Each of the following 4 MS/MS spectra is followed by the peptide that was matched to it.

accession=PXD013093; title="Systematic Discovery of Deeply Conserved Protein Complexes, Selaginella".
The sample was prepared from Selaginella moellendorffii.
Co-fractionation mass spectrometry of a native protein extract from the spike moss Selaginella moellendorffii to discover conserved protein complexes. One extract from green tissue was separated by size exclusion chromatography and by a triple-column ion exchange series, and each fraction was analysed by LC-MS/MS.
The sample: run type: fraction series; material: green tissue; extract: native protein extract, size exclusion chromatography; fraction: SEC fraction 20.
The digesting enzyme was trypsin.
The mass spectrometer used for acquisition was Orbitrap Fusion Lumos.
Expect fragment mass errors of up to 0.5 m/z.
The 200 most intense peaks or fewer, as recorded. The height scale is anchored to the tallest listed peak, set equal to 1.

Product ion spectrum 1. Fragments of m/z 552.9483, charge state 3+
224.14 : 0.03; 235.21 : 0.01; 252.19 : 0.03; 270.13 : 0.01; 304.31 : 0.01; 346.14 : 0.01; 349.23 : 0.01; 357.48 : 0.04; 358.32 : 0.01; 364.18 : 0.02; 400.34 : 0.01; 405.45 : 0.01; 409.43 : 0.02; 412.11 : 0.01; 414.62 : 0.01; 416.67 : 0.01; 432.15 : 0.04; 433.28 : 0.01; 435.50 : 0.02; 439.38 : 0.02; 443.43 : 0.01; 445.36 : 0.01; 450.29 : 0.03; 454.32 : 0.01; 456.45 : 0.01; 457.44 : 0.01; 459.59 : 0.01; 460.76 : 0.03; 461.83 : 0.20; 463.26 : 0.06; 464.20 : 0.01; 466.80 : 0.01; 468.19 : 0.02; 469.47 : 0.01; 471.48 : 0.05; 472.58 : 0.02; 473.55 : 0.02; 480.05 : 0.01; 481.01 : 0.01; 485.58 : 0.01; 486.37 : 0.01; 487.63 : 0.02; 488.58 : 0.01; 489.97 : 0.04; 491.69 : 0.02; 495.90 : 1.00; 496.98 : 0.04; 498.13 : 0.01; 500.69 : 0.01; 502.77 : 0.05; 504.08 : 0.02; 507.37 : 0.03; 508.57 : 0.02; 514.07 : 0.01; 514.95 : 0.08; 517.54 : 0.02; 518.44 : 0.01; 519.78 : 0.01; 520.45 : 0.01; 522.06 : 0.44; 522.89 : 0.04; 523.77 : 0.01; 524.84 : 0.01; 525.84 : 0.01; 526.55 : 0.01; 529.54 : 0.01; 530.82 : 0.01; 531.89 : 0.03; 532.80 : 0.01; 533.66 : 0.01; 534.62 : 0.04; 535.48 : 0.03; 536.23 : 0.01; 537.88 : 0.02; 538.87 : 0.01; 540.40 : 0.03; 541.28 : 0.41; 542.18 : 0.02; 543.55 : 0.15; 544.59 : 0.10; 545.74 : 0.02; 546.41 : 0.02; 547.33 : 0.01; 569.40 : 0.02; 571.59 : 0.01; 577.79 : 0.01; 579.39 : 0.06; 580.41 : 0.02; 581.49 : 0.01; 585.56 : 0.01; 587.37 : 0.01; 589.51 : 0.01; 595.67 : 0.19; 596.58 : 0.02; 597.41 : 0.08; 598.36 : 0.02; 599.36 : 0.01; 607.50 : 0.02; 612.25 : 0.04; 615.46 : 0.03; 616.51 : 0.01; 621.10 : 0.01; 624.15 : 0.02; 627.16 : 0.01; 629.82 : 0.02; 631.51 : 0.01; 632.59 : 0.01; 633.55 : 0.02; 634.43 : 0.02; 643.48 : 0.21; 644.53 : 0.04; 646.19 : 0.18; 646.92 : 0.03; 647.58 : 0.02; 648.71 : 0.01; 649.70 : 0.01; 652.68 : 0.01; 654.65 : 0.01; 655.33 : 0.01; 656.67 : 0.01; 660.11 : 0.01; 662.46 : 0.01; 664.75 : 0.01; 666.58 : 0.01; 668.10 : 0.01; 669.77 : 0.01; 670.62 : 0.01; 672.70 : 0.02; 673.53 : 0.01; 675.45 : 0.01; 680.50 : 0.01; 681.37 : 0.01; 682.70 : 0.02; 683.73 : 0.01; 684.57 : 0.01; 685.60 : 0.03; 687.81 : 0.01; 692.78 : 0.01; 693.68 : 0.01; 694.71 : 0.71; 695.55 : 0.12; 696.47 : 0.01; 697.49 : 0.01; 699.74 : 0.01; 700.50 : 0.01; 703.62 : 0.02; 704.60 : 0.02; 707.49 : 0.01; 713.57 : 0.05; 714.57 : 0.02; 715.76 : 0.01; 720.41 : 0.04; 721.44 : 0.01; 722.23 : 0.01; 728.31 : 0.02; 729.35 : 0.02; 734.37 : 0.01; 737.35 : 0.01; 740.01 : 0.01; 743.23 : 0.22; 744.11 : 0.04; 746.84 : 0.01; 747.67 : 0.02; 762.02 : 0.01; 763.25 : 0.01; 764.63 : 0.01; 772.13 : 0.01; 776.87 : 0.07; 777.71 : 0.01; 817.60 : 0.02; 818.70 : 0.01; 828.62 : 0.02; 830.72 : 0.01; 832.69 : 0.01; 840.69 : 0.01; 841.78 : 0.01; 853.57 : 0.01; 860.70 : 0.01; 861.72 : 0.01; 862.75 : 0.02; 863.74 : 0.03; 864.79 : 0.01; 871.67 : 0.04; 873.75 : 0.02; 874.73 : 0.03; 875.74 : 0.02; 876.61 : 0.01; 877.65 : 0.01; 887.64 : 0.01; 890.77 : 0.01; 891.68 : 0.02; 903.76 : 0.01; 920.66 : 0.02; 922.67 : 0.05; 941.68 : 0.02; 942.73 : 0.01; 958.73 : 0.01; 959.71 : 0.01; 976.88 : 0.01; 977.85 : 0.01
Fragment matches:
  720.41 y6
  409.43 y7^2 +P
  522.06 y9^2 +PK
  595.67 y10^2 +F
  646.19 y11^2 +T
  694.71 y12^2 +P
  743.23 y13^2 +P
  495.90 y13^3
  514.95 y14^3 +G
  468.19 b5
  597.41 b6-H2O
  598.36 b6-H2O M+1
  721.44 y6 M+1
Ranking:
1) DGPPTFPKPPM(+15.99)TIDK (secure)
Mods: oxidation on M11 | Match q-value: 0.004

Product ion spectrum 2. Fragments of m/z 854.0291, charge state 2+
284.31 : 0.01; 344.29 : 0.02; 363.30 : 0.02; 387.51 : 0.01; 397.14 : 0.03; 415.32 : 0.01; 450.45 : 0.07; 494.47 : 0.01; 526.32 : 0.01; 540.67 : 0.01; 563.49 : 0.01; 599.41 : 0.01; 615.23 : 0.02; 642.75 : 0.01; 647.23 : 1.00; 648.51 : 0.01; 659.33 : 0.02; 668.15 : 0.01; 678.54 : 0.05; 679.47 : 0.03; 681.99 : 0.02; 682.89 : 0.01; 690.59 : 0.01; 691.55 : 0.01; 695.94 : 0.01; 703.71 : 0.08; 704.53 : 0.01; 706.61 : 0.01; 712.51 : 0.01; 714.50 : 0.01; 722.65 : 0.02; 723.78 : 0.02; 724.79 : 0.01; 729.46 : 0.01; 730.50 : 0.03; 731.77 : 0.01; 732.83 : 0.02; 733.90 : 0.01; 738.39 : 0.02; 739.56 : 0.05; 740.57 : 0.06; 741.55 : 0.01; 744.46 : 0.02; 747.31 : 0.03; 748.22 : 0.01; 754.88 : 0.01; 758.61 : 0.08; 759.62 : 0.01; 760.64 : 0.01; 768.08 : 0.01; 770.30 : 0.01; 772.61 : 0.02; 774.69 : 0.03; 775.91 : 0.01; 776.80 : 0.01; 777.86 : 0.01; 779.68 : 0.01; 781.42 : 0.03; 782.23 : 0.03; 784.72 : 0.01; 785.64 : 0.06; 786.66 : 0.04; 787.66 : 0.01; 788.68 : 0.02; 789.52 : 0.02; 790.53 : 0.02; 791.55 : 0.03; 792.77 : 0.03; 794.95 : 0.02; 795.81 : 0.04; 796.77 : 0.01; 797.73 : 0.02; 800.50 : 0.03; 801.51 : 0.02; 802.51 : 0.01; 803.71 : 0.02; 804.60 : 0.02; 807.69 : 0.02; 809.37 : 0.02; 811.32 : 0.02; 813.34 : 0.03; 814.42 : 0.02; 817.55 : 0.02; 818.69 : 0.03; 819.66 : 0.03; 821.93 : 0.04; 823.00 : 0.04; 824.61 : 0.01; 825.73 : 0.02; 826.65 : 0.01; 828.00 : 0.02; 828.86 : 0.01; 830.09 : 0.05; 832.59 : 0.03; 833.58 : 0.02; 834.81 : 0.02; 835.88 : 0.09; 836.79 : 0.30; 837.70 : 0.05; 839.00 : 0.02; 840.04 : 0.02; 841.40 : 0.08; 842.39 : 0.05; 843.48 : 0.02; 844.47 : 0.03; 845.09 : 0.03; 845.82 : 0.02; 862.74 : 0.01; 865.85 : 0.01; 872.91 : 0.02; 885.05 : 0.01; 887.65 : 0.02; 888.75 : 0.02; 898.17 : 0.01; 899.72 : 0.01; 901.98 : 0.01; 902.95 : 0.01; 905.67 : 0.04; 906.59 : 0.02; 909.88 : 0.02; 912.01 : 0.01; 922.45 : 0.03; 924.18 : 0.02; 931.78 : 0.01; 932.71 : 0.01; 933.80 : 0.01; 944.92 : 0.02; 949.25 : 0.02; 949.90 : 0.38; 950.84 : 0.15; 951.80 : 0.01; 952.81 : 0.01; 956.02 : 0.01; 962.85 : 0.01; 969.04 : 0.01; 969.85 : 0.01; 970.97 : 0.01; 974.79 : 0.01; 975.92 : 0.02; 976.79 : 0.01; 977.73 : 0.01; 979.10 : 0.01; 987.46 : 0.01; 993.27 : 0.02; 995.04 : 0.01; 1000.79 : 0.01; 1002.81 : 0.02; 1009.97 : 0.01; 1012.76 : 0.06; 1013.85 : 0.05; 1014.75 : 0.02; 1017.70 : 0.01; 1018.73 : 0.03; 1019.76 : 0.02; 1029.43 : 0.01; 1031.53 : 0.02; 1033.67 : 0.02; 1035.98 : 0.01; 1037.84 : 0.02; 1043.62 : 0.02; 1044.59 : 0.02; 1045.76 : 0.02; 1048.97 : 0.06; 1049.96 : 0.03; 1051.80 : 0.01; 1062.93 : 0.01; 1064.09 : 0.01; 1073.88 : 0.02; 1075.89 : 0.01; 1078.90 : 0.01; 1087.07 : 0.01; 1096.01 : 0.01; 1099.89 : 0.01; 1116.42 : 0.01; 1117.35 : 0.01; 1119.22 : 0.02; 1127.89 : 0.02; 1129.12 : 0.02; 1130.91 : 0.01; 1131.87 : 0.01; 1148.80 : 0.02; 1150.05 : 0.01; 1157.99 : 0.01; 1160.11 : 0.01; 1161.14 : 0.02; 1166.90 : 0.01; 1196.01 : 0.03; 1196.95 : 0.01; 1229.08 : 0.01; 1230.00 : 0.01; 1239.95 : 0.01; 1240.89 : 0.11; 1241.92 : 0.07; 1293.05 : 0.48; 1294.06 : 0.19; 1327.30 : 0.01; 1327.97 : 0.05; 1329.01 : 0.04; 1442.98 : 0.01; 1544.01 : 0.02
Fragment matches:
  949.90 y9
  1048.97 y10 +V
  1196.01 y11 +M(+15.99)
  1293.05 y12 +P
  647.23 y12^2
  758.61 b7
  835.88 y8-NH3
  740.57 b7-H2O
  741.55 b7-H2O M+1
  759.62 b7 M+1
  950.84 y9 M+1
  1049.96 y10 M+1
  1196.95 y11 M+1
  1294.06 y12 M+1
Ranking:
1) ITSLPM(+15.99)VPPIVVALLK (probable)
Mods: oxidation on M6 | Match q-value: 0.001

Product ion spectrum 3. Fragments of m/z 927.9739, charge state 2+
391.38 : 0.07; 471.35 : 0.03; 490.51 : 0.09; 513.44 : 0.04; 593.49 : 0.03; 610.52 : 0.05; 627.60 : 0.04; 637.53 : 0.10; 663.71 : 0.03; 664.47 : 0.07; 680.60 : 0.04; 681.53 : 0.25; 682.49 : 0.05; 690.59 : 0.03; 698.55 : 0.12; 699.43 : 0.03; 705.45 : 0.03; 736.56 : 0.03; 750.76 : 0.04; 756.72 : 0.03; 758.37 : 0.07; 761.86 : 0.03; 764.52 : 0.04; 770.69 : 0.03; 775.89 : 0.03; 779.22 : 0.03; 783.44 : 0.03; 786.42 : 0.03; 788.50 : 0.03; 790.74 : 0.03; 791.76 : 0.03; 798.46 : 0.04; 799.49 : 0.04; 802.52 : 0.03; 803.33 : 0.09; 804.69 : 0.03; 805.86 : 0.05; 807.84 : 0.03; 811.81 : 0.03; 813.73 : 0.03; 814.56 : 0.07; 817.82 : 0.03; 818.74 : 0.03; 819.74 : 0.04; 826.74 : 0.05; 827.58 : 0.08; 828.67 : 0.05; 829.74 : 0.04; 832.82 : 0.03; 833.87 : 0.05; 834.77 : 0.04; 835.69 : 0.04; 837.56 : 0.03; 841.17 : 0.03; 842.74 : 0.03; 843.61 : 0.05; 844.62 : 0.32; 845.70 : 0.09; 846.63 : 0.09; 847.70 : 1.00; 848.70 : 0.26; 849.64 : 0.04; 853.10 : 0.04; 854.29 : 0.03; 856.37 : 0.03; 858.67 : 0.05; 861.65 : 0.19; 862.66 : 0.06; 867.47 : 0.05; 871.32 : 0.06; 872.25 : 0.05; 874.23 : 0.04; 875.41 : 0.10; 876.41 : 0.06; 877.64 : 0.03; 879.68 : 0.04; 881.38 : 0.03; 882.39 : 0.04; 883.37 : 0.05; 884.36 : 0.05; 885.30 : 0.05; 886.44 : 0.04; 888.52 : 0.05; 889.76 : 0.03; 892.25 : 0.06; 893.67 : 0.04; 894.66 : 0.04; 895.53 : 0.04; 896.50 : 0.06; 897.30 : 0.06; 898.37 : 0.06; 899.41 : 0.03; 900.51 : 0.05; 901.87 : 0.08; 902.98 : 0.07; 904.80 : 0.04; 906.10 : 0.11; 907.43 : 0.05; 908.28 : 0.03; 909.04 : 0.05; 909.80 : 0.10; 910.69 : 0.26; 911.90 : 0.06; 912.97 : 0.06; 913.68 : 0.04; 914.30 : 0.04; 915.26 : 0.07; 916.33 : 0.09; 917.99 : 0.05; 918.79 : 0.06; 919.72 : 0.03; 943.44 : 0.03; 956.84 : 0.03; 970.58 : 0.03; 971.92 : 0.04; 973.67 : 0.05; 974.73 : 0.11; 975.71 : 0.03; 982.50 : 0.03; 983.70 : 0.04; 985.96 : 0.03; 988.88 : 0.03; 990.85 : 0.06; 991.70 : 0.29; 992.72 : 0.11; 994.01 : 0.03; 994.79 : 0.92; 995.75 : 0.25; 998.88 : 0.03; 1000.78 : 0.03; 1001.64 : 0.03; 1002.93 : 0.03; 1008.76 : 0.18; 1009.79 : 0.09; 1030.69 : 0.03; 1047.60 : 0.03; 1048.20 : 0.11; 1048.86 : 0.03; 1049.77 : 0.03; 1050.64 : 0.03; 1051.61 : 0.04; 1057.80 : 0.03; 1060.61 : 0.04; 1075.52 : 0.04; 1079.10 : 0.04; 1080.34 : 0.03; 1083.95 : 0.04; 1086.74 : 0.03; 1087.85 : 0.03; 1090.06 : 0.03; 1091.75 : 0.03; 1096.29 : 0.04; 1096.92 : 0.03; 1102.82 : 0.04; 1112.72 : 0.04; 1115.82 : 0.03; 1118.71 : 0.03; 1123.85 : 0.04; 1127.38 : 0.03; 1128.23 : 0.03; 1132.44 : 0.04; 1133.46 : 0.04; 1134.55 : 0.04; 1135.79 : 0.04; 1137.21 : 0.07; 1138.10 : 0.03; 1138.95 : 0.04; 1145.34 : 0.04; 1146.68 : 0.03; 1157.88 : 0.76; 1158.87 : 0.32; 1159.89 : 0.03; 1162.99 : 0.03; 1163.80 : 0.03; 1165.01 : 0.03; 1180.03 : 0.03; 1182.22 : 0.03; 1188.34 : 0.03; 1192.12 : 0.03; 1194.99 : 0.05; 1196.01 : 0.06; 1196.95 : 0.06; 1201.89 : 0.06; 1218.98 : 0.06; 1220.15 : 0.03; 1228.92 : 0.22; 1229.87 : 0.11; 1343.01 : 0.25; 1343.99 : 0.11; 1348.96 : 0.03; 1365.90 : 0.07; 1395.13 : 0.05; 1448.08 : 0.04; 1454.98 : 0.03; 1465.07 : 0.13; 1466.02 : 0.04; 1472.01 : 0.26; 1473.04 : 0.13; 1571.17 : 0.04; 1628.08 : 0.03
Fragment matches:
  391.38 y3 +SER
  490.51 y4 +V
  637.53 y5 +F
  750.76 y6 +L
  847.70 y7 +P
  994.79 y8 +F
  1157.88 y9 +Y
  1228.92 y10 +A
  1343.01 y11 +N
  1472.01 y12 +E
  1628.08 y14 +GV
  513.44 b5
  627.60 b6 +N
  698.55 b7 +A
  861.65 b8 +Y
  1008.76 b9 +F
  1365.90 b12 +PLF
  1465.07 b13 +V
  1454.98 y12-NH3
  610.52 b6-NH3
  680.60 b7-H2O
  681.53 b7-NH3
  843.61 b8-H2O
  844.62 b8-NH3
  991.70 b9-NH3
  1201.89 b11-NH3
  1348.96 b12-NH3
  682.49 b7-NH3 M+1
  699.43 b7 M+1
  845.70 b8-NH3 M+1
  848.70 y7 M+1
  862.66 b8 M+1
  992.72 b9-NH3 M+1
  995.75 y8 M+1
  1009.79 b9 M+1
  1158.87 y9 M+1
  1229.87 y10 M+1
  1343.99 y11 M+1
  1466.02 b13 M+1
  1473.04 y12 M+1
Ranking:
1) NLGVENAYFPLFVSER (secure)
Mods: none | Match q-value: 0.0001

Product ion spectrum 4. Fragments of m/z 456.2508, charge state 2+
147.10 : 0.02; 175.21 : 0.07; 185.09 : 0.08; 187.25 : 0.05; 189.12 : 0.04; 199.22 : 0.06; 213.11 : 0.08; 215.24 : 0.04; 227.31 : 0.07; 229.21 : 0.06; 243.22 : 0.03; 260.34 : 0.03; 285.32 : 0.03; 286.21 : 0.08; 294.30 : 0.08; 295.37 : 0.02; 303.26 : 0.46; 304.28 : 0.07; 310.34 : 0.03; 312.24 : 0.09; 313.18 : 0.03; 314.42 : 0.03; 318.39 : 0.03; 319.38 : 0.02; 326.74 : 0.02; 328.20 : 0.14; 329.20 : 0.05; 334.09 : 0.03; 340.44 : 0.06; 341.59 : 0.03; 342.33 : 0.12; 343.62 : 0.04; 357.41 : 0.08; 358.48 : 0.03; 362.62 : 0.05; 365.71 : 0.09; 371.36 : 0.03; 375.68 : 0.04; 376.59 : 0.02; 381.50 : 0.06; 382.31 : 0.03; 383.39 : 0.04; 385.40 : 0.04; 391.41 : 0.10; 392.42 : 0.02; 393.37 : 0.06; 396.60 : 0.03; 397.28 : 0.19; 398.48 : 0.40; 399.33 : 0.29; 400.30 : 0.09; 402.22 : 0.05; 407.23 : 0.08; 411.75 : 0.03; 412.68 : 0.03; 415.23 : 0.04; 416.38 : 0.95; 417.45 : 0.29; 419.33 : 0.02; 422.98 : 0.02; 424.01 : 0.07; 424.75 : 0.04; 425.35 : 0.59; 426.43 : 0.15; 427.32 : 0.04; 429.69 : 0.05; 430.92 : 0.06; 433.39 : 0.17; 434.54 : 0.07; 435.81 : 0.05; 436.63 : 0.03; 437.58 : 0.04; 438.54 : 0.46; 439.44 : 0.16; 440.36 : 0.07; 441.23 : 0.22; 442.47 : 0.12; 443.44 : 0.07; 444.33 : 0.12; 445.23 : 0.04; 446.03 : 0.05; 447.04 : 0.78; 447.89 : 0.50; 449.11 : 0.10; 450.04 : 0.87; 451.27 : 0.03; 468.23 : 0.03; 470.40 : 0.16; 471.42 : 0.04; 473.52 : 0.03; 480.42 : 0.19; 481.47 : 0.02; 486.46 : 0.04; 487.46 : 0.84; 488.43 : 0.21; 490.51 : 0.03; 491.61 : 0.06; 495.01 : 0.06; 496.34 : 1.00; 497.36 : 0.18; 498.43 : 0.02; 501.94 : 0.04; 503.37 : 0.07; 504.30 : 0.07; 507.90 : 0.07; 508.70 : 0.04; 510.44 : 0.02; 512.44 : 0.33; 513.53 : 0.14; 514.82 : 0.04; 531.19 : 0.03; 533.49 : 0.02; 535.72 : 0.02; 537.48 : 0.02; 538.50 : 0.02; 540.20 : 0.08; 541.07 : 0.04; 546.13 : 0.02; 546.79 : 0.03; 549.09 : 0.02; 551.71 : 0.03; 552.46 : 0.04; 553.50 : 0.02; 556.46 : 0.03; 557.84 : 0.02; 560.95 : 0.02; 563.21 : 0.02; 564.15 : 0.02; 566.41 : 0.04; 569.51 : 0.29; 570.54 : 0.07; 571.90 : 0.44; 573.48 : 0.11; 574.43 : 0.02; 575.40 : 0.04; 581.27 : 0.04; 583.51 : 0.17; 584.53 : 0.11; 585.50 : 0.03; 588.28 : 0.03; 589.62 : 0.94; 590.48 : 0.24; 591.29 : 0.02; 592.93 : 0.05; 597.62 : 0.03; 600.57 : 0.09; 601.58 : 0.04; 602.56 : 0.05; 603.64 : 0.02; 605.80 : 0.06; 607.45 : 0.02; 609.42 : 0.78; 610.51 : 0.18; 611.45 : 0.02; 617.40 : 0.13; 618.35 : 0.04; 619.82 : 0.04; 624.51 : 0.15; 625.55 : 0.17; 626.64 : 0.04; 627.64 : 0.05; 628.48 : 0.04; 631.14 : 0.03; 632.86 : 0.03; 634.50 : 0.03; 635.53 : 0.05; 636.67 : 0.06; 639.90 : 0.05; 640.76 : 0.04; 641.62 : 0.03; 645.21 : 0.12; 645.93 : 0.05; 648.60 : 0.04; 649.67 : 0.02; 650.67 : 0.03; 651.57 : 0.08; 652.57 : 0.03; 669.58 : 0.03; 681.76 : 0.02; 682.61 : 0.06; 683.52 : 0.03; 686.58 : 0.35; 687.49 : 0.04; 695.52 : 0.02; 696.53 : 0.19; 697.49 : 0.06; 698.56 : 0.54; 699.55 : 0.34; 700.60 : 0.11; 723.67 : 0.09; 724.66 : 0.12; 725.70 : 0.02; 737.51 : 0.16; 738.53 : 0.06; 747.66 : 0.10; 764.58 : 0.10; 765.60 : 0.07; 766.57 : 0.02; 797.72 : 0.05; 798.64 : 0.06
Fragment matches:
  175.21 y1 +R
  303.26 y2 +Q
  416.38 y3 +L
  487.46 y4 +A
  600.57 y5 +L
  312.24 b3 +(-17.03)-QAE
  425.35 b4 +L
  496.34 b5 +A
  609.42 b6 +L
  737.51 b7 +Q
  470.40 y4-NH3
  294.30 b3-H2O
  407.23 b4-H2O
  447.04 precursor-H2O^2
  417.45 y3 M+1
  426.43 b4 M+1
  471.42 y4-NH3 M+1
  488.43 y4 M+1
  497.36 b5 M+1
  601.58 y5 M+1
  610.51 b6 M+1
  738.53 b7 M+1
Ranking:
1) (-17.03)-QAELALQR (secure)
Mods: cyclisation to pyroglutamate on the N-terminus | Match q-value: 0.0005